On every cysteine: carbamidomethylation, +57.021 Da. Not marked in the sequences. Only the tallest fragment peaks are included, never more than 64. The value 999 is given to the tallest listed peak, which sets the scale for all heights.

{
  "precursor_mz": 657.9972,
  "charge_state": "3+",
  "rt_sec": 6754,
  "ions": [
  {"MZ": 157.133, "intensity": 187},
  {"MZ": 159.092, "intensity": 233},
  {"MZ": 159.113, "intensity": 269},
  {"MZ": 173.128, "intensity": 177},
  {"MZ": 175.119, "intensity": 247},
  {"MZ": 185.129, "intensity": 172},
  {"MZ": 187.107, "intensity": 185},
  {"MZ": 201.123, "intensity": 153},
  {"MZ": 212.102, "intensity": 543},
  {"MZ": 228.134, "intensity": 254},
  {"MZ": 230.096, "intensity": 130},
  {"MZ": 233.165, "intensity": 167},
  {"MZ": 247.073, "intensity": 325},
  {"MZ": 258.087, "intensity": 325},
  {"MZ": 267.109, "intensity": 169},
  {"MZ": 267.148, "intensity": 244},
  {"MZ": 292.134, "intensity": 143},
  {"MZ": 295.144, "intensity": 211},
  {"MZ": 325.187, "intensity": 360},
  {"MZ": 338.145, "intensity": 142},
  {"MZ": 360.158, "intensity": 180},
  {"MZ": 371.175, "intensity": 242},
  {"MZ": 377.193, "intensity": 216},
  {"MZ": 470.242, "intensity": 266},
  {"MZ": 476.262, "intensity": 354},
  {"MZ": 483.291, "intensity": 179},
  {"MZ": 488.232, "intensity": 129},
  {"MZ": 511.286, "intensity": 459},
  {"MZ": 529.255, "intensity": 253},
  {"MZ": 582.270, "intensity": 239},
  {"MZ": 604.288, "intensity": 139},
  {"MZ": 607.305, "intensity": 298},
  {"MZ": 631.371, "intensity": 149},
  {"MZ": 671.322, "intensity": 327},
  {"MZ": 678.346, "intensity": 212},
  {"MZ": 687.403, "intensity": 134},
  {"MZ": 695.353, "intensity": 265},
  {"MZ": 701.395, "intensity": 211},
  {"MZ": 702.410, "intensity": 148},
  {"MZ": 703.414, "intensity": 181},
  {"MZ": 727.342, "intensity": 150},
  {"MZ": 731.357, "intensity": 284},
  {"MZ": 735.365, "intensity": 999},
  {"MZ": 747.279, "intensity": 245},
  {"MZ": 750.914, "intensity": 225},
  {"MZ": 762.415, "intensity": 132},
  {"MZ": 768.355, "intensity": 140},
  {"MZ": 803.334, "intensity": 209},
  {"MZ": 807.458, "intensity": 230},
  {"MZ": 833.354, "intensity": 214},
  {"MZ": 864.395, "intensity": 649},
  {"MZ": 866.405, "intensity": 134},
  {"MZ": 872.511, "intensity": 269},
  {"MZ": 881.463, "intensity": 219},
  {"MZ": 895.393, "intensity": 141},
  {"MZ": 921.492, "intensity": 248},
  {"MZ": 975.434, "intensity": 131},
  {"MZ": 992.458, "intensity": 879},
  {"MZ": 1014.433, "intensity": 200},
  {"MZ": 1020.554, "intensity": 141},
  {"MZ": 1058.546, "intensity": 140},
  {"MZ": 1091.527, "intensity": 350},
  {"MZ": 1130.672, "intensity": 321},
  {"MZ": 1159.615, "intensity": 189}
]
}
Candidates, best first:
1. VSPNLPCIVQEGAMVMAR | very strong
PTMs: only the fixed ones; Formula: C83H142N24O25S3; Calculated mass: 1970.9740 Da; Error: -2.1 ppm; Explained intensity: 47%; Measured neutral mass: 1970.970 Da
Fragment matches: 159.11 a2; 175.12 y1; 187.11 b2; 325.19 internal-PNL; 371.18 internal-LPC; 377.19 y3; 470.24 internal-PCIV; 476.26 y4; 483.29 a5; 488.23 y9-NH3 2+; 511.29 b5; 582.27 internal-PNLPC; 607.31 y5; 678.35 y6; 695.35 internal-PNLPCI; 727.34 internal-PCIVQE; 731.36 y13 2+; 735.37 y7; 864.40 y8; 881.46 b8; 975.43 y9-NH3; 992.46 y9; 1091.53 y10

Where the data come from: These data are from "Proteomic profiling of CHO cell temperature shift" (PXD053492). The origin of the sample is Cricetulus griseus. The sample: strain: CHO-K1 (monoclonal antibody producing); material: cells; medium: SFM-II; treatment: 37 °C (no shift). Proteins were cut into peptides with trypsin. How were the spectra acquired? On Orbitrap Eclipse, using HCD.